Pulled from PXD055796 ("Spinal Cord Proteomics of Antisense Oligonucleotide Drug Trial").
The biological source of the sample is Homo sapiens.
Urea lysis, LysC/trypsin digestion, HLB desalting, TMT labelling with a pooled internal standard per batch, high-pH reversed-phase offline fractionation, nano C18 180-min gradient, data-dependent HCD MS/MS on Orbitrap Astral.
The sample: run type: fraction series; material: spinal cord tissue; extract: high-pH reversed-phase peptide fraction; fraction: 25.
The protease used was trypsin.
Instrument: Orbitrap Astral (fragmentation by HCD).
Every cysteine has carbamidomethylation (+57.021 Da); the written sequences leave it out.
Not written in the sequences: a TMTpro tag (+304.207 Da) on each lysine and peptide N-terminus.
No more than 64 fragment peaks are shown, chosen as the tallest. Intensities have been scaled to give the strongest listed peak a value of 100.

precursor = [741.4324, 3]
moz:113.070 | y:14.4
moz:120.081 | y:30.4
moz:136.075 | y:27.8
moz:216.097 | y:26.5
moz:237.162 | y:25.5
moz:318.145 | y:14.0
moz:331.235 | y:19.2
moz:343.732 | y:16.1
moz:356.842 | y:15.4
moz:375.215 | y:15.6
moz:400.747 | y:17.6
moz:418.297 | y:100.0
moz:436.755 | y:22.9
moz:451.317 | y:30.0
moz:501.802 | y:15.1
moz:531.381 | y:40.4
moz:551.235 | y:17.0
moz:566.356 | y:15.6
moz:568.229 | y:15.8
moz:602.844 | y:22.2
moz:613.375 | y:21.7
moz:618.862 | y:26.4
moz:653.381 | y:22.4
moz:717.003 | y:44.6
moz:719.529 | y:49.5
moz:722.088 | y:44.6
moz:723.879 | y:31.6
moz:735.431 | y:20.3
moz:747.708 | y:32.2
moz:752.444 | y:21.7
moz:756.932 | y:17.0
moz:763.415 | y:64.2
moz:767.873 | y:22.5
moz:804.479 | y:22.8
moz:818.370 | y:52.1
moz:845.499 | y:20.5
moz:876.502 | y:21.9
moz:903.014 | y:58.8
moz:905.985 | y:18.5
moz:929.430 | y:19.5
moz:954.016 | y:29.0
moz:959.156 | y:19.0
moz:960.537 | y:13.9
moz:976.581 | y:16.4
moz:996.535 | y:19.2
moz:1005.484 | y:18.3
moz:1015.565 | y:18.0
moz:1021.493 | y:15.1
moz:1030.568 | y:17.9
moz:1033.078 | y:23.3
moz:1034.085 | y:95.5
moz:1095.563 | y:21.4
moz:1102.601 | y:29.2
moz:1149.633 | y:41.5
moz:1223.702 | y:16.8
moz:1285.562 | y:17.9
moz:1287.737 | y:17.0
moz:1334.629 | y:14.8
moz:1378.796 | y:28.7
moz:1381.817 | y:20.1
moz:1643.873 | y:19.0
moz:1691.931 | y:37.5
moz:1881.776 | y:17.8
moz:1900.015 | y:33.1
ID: no reliable match
Neutral mass: 2221.275 Da